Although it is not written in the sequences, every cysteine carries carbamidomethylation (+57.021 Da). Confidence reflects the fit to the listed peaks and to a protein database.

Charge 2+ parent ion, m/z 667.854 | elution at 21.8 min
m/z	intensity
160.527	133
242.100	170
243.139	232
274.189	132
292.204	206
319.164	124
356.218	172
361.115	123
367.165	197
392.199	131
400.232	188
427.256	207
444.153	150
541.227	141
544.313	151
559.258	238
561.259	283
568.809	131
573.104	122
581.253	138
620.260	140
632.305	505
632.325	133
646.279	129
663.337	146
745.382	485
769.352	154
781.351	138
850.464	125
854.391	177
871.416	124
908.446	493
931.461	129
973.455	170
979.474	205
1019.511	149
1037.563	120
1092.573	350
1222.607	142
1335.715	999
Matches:
#1 IELAYLANQDGK, 99%
PTMs: none
Backbone bonds with an ion: 7 of 11
Protein's organism: Plasmodium berghei
Labelled peaks: y3 = 319.16, y5 = 561.26, y6 = 632.31, y7 = 745.38, y8 = 908.45, y9 = 979.47, y10 = 1092.57, b3 = 356.22, b4 = 427.26

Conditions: The proteins had been digested by trypsin. Measurements were performed with timsTOF Pro as the instrument.